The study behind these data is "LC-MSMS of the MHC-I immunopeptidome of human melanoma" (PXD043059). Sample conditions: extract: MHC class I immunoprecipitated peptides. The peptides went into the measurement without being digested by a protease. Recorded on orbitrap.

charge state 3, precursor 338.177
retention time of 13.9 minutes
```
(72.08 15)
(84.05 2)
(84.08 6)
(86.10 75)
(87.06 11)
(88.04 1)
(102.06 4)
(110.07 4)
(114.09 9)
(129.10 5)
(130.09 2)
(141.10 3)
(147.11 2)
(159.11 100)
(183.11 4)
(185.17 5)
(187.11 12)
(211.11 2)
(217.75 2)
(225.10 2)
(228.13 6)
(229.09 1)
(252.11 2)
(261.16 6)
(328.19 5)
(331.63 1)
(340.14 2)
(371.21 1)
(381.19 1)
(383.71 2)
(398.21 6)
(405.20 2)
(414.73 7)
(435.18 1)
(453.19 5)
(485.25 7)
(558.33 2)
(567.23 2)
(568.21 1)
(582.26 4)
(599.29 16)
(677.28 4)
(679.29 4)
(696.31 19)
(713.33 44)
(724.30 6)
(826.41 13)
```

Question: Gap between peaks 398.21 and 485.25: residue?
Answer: The separation is 87.04, consistent with serine (S) at residue mass 87.03.

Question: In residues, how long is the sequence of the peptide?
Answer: 9 residues in total.

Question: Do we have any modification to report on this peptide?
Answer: Modifications to report: none.

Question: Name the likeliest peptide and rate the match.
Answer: SVINNSHNK
Confidence in the match: 99%

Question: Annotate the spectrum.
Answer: 72.08: imm V, 84.08: imm K-NH3, 86.10: imm L/I, 87.06: imm N, 110.07: imm H, 129.10: y1-H2O, 130.09: y1-NH3, 147.11: y1, 159.11: a2, 187.11: b2, 225.10: int(SH), 228.13: int(IN), 229.09: int(NN), 252.11: int(HN), 261.16: y2, 381.19: y3-NH3, 398.21: y3, 405.20: y7-NH3++, 453.19: int(NNSH), 485.25: y4, 582.26: y5-NH3, 599.29: y5, 696.31: y6-NH3, 713.33: y6, 826.41: y7

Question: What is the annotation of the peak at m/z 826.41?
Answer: m/z 826.41: y7, the last 7 residues (INNSHNK), charge 1+.

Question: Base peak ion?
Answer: At m/z 159.11: a2, corresponding to the first 2 residues (SV), charge 1+, minus CO.

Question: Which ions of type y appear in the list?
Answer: y1, y2, y3, y4, y5, y6 and y7.

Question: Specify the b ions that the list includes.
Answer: b2.